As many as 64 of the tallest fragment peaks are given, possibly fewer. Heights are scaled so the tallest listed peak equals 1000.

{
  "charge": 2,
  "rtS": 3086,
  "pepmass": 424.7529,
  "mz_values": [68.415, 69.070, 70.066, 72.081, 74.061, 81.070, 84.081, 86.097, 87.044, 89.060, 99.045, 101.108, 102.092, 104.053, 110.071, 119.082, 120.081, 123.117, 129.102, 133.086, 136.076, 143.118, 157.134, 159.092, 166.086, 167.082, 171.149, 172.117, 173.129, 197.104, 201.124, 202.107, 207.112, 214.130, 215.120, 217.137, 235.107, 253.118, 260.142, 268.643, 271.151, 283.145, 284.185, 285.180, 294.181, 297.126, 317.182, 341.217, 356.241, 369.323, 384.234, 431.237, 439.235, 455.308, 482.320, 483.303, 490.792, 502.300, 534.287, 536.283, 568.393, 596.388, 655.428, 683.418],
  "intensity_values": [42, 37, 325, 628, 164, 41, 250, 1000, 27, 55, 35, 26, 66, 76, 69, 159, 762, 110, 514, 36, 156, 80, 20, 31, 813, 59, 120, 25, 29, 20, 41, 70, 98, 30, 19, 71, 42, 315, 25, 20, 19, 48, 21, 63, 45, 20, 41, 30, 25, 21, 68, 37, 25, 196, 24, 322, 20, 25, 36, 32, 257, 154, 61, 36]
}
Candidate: GRGIVISF (prob. 98%)
Mods: none | Molecular formula: C39H65N11O10 | Theoretical neutral mass: 847.4916 Da | Mass error: -0.4 ppm | Bonds covered: 6 of 7 | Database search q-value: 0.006 | Protein match: Peroxisomal bifunctional enzyme (EHHADH, Q08426) | Position in protein: 309-316 | Order taken from the database: G1-R2
Peak assignments: imm V (72.081), imm L/I (86.097), imm F (120.081), y1 (166.086), int IS-CO (173.129), b2-NH3 (197.104), int IS (201.124), b2 (214.130), y2-H2O (235.107), y2 (253.118), b3 (271.151), a4 (356.241), b4 (384.234), a5 (455.308), b5 (483.303), a6 (568.393), b6 (596.388), a7 (655.428), b7 (683.418)

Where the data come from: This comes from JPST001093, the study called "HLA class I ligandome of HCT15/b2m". The biological source of the sample is Homo sapiens. Proteolytic digestion was not part of the sample preparation. Instrument | Q Exactive.